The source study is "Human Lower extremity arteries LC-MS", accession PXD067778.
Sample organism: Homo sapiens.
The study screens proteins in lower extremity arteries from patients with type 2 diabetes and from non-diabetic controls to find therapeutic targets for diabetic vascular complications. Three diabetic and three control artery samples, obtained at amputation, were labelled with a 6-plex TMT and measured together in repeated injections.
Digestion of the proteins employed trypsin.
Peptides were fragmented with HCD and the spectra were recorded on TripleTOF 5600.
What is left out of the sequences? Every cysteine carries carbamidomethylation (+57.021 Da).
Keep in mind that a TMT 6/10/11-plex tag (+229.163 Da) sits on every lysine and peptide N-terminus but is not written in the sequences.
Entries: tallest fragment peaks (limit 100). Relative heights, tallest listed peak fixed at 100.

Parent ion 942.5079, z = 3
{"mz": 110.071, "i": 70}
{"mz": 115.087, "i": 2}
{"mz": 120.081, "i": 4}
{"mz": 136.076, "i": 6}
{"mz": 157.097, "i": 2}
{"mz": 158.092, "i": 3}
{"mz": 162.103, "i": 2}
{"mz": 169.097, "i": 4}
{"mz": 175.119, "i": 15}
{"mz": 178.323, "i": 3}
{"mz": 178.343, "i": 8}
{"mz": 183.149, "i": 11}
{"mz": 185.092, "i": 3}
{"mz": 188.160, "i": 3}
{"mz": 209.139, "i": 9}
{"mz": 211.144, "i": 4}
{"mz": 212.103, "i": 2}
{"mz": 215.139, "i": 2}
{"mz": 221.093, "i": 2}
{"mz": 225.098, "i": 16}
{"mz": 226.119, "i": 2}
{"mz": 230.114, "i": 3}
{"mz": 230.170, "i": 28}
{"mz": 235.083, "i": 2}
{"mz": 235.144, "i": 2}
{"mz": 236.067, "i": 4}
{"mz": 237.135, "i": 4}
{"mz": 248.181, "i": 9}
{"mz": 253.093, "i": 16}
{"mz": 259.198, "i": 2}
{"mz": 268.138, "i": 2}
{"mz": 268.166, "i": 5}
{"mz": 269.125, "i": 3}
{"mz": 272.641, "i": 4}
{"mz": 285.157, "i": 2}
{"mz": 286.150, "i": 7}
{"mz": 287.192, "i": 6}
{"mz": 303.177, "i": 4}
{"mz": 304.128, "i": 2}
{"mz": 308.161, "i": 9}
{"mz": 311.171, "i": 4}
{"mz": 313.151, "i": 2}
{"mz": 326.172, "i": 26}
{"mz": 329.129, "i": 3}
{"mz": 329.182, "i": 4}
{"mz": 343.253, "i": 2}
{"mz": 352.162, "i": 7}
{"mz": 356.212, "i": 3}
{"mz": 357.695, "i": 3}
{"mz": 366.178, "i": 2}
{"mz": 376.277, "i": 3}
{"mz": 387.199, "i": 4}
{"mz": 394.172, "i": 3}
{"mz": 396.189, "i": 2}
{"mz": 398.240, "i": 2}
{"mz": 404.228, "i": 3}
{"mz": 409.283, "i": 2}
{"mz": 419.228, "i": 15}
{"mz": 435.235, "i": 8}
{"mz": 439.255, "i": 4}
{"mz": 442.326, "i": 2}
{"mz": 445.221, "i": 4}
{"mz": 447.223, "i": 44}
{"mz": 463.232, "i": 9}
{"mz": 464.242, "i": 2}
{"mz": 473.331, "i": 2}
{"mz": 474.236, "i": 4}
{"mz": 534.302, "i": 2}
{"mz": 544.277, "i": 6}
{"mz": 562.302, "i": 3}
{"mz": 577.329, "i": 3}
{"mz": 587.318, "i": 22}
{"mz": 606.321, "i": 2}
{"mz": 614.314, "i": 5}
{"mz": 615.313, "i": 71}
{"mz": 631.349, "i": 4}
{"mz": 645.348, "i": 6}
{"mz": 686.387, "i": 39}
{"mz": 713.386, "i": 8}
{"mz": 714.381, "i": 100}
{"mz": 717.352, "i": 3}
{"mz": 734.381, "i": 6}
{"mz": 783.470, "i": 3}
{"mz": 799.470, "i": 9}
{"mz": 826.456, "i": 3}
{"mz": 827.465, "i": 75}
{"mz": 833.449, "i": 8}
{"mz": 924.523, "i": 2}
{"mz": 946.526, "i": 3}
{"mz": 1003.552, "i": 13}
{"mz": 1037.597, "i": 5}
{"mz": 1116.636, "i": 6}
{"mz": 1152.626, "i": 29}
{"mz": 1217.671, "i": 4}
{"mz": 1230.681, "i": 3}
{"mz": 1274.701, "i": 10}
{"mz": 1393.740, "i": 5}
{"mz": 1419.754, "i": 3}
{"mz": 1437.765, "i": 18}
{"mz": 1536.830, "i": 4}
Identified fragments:
y1 +R: 175.119
y2 +Q: 303.177
y3 +T: 404.228
y5 +TT: 606.321
y7 +GA: 734.381
y8 +V: 833.449
y9 +I: 946.526
y10 +G: 1003.552
y11 +L: 1116.636
y12 +T: 1217.671
y13 +G: 1274.701
y14 +Y: 1437.765
y15 +V: 1536.830
b1 +G: 287.192
b2 +C: 447.223
b3 +P: 544.277
b4 +A: 615.313
b5 +V: 714.381
b6 +L: 827.465
b7 +P: 924.523
b8 +I: 1037.597
b9 +D: 1152.626
b10 2+ +H: 645.348
y1-NH3: 158.092
y2-NH3: 286.150
y3-NH3: 387.199
y7-NH3: 717.352
y14-H2O: 1419.754
a1: 259.198
a2: 419.228
a4: 587.318
a5: 686.387
a6: 799.470
int(VG): 157.097
int(PA): 169.097
int(LP-CO): 183.149
int(HV-CO): 209.139
int(LP): 211.144
int(TQ-H2O): 212.103
int(TL): 215.139
int(YG): 221.093
int(DH-CO): 225.098
int(TQ): 230.114
int(HV): 237.135
int(DH): 253.093
int(PAV): 268.166
int(PID): 326.172
int(CPA): 329.129
int(GTLG): 329.182
int(DHV): 352.162
int(IDH): 366.178
int(LPID): 439.255
int(PIDH): 463.232
int(PIDHV): 562.302
Imm-H: 110.071
Imm-Y: 136.076
cleaved tag: 230.170
Best match: GCPAVLPIDHVYGTLGIVGATTTQR (0.99)
Share of listed intensity explained: 84%
Bond coverage: 22 of 24
Species: Homo sapiens
Measured neutral mass: 2824.502 Da
Order taken from the database: G19-A20